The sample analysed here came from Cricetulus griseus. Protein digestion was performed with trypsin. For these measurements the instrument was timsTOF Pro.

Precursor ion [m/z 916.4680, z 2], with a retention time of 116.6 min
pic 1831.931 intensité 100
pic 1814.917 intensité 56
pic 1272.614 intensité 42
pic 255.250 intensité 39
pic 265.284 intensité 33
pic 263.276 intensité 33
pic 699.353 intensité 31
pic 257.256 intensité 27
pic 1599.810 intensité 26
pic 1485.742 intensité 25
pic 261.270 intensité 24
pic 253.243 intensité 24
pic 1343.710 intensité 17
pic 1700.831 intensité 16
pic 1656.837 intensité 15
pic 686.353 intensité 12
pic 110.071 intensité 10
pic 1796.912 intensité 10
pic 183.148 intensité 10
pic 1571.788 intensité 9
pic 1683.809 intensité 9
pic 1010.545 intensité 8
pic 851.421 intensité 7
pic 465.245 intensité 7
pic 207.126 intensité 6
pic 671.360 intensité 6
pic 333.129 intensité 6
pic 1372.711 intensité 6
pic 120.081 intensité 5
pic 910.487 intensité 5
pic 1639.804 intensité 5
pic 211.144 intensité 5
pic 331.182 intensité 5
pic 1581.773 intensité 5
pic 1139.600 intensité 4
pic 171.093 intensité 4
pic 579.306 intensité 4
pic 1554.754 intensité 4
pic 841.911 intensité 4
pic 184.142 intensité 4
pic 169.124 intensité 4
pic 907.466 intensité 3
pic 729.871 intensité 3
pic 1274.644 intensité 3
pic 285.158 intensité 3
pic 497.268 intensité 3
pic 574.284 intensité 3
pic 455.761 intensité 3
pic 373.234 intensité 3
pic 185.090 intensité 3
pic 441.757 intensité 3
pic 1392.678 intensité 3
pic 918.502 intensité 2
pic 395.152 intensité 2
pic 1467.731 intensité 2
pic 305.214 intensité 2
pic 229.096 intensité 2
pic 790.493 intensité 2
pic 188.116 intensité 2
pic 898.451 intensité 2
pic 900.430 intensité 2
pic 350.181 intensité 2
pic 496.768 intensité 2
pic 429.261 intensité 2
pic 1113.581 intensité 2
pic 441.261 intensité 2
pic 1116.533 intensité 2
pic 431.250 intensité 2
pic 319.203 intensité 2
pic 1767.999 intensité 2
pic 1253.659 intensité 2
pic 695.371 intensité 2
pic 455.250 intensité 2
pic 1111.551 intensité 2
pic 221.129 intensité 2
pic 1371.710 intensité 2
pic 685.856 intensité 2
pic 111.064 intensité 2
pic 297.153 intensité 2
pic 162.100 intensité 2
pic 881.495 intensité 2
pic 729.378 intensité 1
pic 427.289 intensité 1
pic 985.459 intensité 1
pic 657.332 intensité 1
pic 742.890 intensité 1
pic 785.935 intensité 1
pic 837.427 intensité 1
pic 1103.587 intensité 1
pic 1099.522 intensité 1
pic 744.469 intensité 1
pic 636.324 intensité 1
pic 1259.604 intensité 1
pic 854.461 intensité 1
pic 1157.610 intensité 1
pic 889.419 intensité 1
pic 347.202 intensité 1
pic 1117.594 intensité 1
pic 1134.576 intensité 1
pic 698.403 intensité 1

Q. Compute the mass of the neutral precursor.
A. The value is 1830.921 Da, the product of (m/z − 1.00728) and 2.

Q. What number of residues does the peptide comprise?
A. It has 13 residues.

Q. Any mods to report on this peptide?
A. Yes, the peptide carries a TMTpro tag on the N-terminus and carbamidomethylation on C1.

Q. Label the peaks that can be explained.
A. b1 465.245 | b3 699.353 | b6 1010.545 | b7 1157.610 | b7 2+ 579.306 | b8 1272.614 | b9 1371.710 | b9 2+ 686.353 | b10 1485.742 | b11 1599.810 | b12 1700.831 | y6-H2O 657.332 | b6-H2O 2+ 496.768 | b7-H2O 1139.600 | b10-H2O 1467.731 | b11-H2O 1581.773 | b12-NH3 1683.809 | b12-H2O 2+ 841.911 | a3 671.360 | a9 1343.710 | a11 1571.788 | p-H2O 2+ 907.466 | p 1831.931 | internal PLTFD 574.284 | imm. H 110.071 | imm. F 120.081 | cleaved tag 305.214

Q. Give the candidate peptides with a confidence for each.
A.
#1 (tmtpro)-C(cam)PHPLTFDVNNTL (prob. 0.99)

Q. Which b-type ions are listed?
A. b1, b3, b6, b7, b8, b9, b10, b11 and b12.

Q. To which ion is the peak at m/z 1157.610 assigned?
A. Identity of m/z 1157.610: b7 - the first 7 residues (CPHPLTF), charge 1+.